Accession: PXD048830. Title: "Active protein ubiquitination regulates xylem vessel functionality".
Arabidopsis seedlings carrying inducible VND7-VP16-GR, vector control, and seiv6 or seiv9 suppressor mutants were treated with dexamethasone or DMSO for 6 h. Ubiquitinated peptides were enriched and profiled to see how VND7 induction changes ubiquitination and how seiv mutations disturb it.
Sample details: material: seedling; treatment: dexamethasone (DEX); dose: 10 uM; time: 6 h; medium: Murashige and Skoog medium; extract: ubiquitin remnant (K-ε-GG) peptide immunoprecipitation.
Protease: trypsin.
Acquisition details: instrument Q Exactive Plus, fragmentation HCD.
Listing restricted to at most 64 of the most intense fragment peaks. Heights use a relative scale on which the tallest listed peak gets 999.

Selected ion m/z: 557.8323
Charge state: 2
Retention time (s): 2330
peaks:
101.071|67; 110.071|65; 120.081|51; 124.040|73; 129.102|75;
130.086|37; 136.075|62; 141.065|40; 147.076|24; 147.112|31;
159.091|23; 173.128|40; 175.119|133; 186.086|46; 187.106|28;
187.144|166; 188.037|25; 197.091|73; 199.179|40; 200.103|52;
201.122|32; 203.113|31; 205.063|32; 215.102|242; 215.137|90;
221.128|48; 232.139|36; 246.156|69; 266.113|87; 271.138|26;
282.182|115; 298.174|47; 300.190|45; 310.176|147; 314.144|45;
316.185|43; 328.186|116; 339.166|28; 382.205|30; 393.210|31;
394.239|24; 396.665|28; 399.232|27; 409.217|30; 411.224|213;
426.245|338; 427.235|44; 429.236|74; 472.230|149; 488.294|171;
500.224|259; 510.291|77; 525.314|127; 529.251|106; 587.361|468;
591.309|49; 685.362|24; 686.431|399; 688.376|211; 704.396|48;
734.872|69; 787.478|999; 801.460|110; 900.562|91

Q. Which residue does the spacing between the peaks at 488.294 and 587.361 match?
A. The difference is 99.067, which corresponds to valine (V), residue mass 99.068.

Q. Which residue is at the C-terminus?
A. Arginine (R).

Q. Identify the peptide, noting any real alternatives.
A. {"[Acetyl]-ATITVVK[GG]AR": "near certain"}

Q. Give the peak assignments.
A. 175.12 [y1+], 246.16 [y2+], 488.29 [y3+], 587.36 [y4+], 686.43 [y5+], 787.48 [y6+], 394.24 [y6++], 900.56 [y7+], 215.10 [b2+], 328.19 [b3+], 429.24 [b4+], 197.09 [b2-H2O+], 310.18 [b3-H2O+], 411.22 [b4-H2O+], 510.29 [b5-H2O+], 187.11 [a2+], 300.19 [a3+], 173.13 [TV-CO internal], 187.14 [TI-CO internal], 201.12 [TV internal], 215.14 [TI internal], 298.17 [TIT-H2O internal], 316.19 [TIT internal]

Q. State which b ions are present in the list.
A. b2, b3 and b4.